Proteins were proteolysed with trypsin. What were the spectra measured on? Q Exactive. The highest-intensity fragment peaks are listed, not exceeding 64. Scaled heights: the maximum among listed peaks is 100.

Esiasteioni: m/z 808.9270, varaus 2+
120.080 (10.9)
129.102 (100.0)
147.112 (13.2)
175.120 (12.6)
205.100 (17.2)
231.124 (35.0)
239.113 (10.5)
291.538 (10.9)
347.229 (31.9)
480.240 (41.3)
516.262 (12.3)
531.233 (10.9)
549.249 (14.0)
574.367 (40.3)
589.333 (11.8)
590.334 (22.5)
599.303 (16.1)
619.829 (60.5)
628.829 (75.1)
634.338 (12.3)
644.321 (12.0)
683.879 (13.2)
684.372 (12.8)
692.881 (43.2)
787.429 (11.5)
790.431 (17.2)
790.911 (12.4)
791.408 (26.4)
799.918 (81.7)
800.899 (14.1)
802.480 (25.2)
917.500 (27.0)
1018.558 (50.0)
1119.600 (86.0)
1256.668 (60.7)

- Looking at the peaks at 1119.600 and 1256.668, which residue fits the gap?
  The gap amounts to 137.068; the matching residue is histidine (H) at residue mass 137.059.

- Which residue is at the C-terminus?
  Arginine, symbol R.

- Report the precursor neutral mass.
  The calculation (m/z − 1.00728) × 2 returns 1615.839 Da.

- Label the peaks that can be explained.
  175.120: y1 | 574.367: y5 | 802.480: y7 | 917.500: y8 | 1018.558: y9 | 1119.600: y10 | 1256.668: y11 | 628.829: y11++ | 692.881: y12++ | 599.303: b5 | 619.829: y11-H2O++ | 683.879: y12-H2O++ | 684.372: y12-NH3++ | 480.240: b4-H2O | 549.249: b10-NH3++ | 205.100: a2 | 799.918: parent-H2O++ | 239.113: int HT

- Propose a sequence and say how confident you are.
  TMKHTTDLDASKIR
Conf.: 99%

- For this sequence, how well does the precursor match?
  The m/z calculates to 808.9249, so the error is +2.6 ppm.

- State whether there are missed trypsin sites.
  Count: 2. Location: after K3 and K12.